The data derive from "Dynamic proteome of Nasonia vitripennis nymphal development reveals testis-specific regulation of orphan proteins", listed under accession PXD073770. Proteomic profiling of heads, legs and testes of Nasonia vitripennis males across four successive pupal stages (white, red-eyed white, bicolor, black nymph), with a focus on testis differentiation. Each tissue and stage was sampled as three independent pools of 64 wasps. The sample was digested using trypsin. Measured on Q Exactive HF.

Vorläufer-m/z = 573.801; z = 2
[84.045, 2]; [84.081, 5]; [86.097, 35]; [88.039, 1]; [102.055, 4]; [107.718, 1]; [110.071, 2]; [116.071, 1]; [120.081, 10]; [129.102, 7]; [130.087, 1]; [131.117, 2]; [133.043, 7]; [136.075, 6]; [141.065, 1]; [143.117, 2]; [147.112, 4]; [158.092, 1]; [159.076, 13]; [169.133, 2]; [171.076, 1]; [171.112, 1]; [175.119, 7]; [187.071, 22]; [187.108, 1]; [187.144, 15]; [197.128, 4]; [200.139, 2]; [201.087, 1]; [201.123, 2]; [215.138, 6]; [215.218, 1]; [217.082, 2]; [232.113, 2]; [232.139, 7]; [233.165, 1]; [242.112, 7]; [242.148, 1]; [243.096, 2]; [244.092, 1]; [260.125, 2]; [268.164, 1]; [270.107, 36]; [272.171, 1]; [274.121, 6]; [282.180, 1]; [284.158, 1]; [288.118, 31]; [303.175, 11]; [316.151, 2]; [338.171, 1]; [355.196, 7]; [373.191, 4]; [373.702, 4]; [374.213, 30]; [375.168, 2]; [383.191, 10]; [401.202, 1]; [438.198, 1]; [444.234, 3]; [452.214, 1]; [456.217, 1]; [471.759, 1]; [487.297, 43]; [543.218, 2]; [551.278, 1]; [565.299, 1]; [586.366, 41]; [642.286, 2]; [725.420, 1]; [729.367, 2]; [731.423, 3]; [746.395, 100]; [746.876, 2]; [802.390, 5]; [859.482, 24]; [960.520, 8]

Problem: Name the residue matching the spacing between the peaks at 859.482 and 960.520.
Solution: Subtraction gives 101.038, which matches the residue mass of threonine (T) (101.048).

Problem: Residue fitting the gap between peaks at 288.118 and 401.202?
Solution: Here the gap is 113.084, a match for leucine or isoleucine (L/I) with its residue mass of 113.084.

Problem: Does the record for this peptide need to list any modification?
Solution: Yes, the peptide is modified: carbamidomethylation on C5.

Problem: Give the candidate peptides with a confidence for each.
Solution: DATLC(+57.02)VIAAGR, 99%

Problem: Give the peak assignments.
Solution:
175.119 → y1
232.139 → y2
303.175 → y3
374.213 → y4
487.297 → y5
586.366 → y6
746.395 → y7
373.702 → y7++
859.482 → y8
960.520 → y9
187.071 → b2
288.118 → b3
401.202 → b4
158.092 → y1-NH3
729.367 → y7-NH3
471.759 → y9-H2O++
270.107 → b3-H2O
383.191 → b4-H2O
543.218 → b5-H2O
642.286 → b6-H2O
88.039 → a1
159.076 → a2
260.125 → a3
187.144 → int. TL-CO
197.128 → int. TL-H2O
215.138 → int. TL
274.121 → int. LC(+57.02)
373.191 → int. LC(+57.02)V
375.168 → int. TLC(+57.02)
86.097 → imm. L/I
133.043 → imm. C(cam)

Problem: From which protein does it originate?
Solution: Uncharacterized protein (A0A7M7R1K7), residues 106 to 116 (shared; other genes: 3).